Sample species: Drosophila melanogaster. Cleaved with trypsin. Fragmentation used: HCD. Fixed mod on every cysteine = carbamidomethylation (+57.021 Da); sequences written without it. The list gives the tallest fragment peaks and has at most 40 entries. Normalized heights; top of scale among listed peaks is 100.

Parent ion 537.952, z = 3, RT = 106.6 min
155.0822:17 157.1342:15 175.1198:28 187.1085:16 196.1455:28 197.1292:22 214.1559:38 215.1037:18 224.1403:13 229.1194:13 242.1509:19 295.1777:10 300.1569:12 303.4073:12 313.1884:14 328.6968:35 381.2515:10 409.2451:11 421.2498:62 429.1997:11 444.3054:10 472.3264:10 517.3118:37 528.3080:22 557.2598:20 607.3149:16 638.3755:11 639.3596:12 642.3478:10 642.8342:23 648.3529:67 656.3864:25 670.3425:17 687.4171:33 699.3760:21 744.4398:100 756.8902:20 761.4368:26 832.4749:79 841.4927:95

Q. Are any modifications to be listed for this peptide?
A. No modifications to list.

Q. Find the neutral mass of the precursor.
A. Result 1610.834 Da; calc: (m/z − 1.00728) × 3.

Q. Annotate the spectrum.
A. [(175.1198, "y1"), (187.1085, "a2"), (215.1037, "b2"), (300.1569, "int(DLA)"), (328.6968, "y5++"), (429.1997, "int(DLAE)"), (444.3054, "y3"), (607.3149, "y10++"), (638.3755, "y5-H2O"), (639.3596, "y5-NH3"), (642.8342, "y11++"), (656.3864, "y5"), (699.3760, "y12++"), (756.8902, "y13++")]

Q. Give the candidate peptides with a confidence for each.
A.
#1 VDLAEELADPDRIR (confidence 0.99)

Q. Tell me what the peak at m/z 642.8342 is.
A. The peak at m/z 642.8342 belongs to y11++, i.e. the last 11 residues (AEELADPDRIR), charge 2+.

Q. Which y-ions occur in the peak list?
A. y1, y3, y5, y10, y11, y12 and y13.

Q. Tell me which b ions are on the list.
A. b2.